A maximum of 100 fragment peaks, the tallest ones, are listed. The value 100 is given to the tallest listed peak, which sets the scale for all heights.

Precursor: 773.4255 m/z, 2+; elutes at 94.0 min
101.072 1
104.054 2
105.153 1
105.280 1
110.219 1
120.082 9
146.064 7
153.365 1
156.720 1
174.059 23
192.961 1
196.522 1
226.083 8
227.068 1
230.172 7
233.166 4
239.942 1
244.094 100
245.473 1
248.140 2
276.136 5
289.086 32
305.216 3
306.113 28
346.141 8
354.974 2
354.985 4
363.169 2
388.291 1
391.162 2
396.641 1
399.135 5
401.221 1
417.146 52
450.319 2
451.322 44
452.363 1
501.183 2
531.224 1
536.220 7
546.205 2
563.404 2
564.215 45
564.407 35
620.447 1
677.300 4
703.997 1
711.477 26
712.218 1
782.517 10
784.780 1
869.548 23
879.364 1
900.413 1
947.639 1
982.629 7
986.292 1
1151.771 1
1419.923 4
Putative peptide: (+42.01)-MDQFISAFLK(+304.21) (confidence 0.99)
Mods: acetylation on the N-terminus and a TMTpro tag on K10 | Molecular formula: C66[13C]7H113N13[15N]2O19S | Mass error: +8.5 ppm | Share of listed intensity explained: 81% | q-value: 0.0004 | Source protein: Interferon gamma inducible protein 47 (Ifi47, Q99M59) | Residues: 1-10 | Protein's organism: Mus musculus | Measured neutral mass: 1544.836 Da | Order taken from the database: none
What each peak is: y1+ +K(+304.21) at 451.322 | y2+ +L at 564.407 | y3+ +F at 711.477 | y4+ +A at 782.517 | y5+ +S at 869.548 | y6+ +I at 982.629 | b1+ +(+42.01)-M at 174.059 | b2+ +D at 289.086 | b3+ +Q at 417.146 | b4+ +F at 564.215 | b5+ +I at 677.300 | b3-H2O+ at 399.135 | b4-H2O+ at 546.205 | a1+ at 146.064 | a4+ at 536.220 | int(DQ) at 244.094 | int(QF-CO) at 248.140 | int(QF) at 276.136 | int(DQF) at 391.162 | imm(Q) at 101.072 | imm(M) at 104.054 | imm(F) at 120.082 | tag ion at 305.216

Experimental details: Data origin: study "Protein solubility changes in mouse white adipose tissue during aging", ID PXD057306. The sample was obtained from Mus musculus. Recorded for this sample: run type: fraction series; material: white adipose tissue; fraction: basic pH reverse phase fraction 12. The protease used was trypsin. Instrument and fragmentation method: Q Exactive HF, HCD.